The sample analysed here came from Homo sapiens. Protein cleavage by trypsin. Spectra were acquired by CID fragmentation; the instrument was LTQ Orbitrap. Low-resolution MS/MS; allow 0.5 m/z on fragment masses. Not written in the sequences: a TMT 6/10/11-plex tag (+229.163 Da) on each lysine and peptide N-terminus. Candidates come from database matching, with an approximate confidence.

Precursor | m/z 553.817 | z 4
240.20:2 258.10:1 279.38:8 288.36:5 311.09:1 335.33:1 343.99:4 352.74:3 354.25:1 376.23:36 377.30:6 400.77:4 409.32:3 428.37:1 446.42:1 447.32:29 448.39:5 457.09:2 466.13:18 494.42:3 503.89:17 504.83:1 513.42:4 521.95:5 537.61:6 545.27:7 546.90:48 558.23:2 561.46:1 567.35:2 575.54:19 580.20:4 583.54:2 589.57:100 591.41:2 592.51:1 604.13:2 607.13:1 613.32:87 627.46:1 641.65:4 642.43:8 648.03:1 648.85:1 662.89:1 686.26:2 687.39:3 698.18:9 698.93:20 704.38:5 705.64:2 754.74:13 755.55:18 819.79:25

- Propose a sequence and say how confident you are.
  GPEGHPLHEVLLEQAK
Match confidence: 99%

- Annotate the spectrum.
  {"y1": 376.23, "y2": 447.32, "y3": 575.54, "y3 2+": 288.36, "y4": 704.38, "y4 2+": 352.74, "y5 2+": 409.32, "b3": 513.42, "b11 2+": 698.18, "b12 2+": 754.74, "b12 3+": 503.89, "b13 2+": 819.79, "b13 3+": 546.90, "b14 3+": 589.57, "b15 3+": 613.32, "y4-NH3": 687.39, "b11 3+ or y6 2+": 466.13, "y1 iso1": 377.30, "y2 iso1": 448.39}

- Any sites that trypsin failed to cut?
  Zero missed sites.

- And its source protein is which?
  Complex I intermediate-associated protein 30, mitochondrial (NDUFAF1, Q9Y375), residues 107 to 122.

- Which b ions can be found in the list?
  b3, b11, b12, b13, b14 and b15.

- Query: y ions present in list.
  y1, y2, y3, y4 and y5.